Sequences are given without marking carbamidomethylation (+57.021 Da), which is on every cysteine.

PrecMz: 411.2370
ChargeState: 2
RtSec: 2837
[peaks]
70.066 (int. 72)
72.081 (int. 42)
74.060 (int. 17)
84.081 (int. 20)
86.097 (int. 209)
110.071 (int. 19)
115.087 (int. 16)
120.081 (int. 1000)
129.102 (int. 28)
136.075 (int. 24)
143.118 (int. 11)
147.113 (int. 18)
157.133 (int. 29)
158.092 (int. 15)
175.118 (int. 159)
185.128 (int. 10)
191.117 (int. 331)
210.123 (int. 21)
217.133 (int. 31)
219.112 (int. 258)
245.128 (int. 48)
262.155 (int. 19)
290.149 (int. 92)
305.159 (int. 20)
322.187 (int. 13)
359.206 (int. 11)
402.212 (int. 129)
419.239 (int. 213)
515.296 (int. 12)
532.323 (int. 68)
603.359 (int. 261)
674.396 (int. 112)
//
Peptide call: FAALPFR (almost certain, 99%)
PTMs: none | Elemental formula: C41H60N10O8 | Intensity explained: 93% | Backbone bonds with an ion: 6 of 6 | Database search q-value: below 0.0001 | Protein: NADP-dependent oxidoreductase domain-containing protein (PHATRDRAFT_49777, B7GBV3) | Position in protein: 171-177 | Protein's organism: Phaeodactylum tricornutum | Measured neutral mass: 820.459 Da
Annotation:
| m/z | ion |
|---|---|
| 70.07 | P immonium |
| 86.10 | L/I immonium |
| 120.08 | F immonium |
| 157.13 | int(AL-CO) |
| 158.09 | y1-NH3 |
| 175.12 | y1 |
| 185.13 | int(AL) |
| 191.12 | a2 |
| 217.13 | int(PF-CO) |
| 219.11 | b2 |
| 245.13 | int(PF) |
| 262.16 | a3 |
| 290.15 | b3 |
| 305.16 | y2-NH3 |
| 322.19 | y2 |
| 402.21 | y3-NH3 |
| 419.24 | y3 |
| 515.30 | y4-NH3 |
| 532.32 | y4 |
| 603.36 | y5 |
| 674.40 | y6 |

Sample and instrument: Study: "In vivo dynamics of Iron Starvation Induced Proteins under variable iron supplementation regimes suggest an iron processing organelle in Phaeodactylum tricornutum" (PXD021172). The sample was taken from Phaeodactylum tricornutum. Experimental condition: material: cells. Digested with trypsin. The mass spectrometer was Q Exactive Plus.